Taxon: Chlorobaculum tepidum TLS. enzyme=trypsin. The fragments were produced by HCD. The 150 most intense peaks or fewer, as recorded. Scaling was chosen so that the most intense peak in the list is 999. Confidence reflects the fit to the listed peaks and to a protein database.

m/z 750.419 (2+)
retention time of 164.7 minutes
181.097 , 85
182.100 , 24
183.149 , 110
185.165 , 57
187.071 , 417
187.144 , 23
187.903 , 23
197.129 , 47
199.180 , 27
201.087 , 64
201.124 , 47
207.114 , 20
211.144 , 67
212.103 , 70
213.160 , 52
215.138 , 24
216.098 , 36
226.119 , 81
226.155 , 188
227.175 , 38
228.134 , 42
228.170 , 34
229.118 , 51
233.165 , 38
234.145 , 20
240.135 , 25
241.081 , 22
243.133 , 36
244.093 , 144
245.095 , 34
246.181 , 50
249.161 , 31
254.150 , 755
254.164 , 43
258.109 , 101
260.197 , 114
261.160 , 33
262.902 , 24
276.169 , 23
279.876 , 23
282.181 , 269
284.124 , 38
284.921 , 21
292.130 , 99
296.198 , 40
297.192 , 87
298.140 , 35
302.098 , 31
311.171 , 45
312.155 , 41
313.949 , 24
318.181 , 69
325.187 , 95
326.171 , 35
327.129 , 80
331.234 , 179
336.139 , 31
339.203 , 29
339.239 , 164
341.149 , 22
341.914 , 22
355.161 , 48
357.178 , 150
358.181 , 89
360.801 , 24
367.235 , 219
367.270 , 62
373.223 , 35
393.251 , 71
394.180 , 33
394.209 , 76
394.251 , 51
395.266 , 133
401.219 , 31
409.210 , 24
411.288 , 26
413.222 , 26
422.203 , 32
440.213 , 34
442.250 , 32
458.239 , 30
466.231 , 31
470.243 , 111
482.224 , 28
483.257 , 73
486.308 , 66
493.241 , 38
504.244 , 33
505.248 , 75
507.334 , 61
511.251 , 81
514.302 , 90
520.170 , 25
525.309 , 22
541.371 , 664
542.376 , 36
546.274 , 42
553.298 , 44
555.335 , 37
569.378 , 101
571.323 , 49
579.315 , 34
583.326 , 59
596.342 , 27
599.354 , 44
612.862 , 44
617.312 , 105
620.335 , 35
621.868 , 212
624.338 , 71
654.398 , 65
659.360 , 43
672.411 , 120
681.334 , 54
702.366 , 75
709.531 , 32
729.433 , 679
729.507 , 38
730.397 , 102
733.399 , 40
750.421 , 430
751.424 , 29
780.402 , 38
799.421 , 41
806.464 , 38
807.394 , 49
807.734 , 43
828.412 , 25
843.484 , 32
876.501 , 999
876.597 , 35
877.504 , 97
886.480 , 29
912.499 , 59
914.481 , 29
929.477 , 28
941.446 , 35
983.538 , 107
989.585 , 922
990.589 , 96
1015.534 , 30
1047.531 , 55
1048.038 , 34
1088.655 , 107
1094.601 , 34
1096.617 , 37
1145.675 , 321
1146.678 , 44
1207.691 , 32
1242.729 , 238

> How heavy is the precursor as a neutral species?
1498.823 Da, where the mass equals 2 times (m/z − 1.00728).

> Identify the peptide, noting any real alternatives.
{"GEAPGVLFGMPIAIK": "99%"}

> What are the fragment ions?
876.501 is y8 | 989.585 is y9 | 254.150 is int(PGV) | 729.433 is y7 | 541.371 is y5 | 750.421 is p++ | 187.071 is b2 | 1145.675 is y11 | 282.181 is int(PIA) | 1242.729 is y12 | 367.235 is int(PGVL) | 621.868 is y12++ | 331.234 is y3 | 395.266 is int(PIAI) | 672.411 is y6 | 260.197 is y2 | 183.149 is int(PI-CO) | 1088.655 is y10 | 258.109 is b3 | 877.504 is y8 M+1 | 990.589 is y9 M+1 | 325.187 is int(APGV) | 514.302 is int(PGVLF) | 511.251 is b6 | 226.119 is int(APG) | 483.257 is a6 | 624.338 is b7 | 318.181 is int(LFG) | 211.144 is int(PI) | 201.087 is int(EA) | 185.165 is int(VL-CO) | 213.160 is int(VL) | 571.323 is int(PGVLFG) | 355.161 is b4 | 1146.678 is y11 M+1 | 233.165 is int(LF-CO) | 493.241 is b6-H2O | 542.376 is y5 M+1 | 298.140 is int(EAP) | 261.160 is int(LF) | 336.139 is int(FGM) | 596.342 is a7 | 413.222 is int(MPIA)

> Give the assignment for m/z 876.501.
That peak, m/z 876.501, is y8: the last 8 residues (FGMPIAIK), charge 1+.

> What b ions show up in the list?
b2, b3, b4, b6 and b7.

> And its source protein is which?
Glutamyl-tRNA(Gln) amidotransferase subunit A (gatA, Q8KFQ4), residues 62 to 76.